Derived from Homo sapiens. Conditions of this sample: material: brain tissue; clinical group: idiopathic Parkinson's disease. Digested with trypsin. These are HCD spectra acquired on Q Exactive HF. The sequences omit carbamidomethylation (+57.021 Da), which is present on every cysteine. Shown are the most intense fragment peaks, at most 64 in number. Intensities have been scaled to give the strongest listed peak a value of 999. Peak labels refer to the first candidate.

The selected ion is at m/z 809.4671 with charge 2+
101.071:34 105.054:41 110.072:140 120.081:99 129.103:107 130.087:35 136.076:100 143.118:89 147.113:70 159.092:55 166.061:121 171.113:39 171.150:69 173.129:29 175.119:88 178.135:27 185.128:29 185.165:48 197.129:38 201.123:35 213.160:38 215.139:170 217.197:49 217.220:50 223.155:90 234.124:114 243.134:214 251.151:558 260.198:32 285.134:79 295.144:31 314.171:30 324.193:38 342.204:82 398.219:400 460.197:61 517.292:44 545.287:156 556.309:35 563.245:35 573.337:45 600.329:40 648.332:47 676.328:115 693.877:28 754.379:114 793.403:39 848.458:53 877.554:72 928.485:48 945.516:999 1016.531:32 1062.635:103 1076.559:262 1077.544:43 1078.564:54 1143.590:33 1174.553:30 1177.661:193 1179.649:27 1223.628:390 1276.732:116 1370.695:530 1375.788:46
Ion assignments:
175.119 y1 +R
877.554 y7
1062.635 y9 +GQ
1177.661 y10 +D
1276.732 y11 +V
1375.788 y12 +V
243.134 b2 +EI
342.204 b3 +V
324.193 b3-H2O
215.139 a2
101.071 Imm-Q
136.076 Imm-Y
Interpretation: EIVVDGQSYLLLIR
Est. probability: 0.90
PTMs: none; Theoretical neutral mass: 1616.9138 Da; Mass error: +3.6 ppm; Explained intensity: 18%; Bonds covered: 6 of 13; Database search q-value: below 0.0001; Measured neutral mass: 1616.920 Da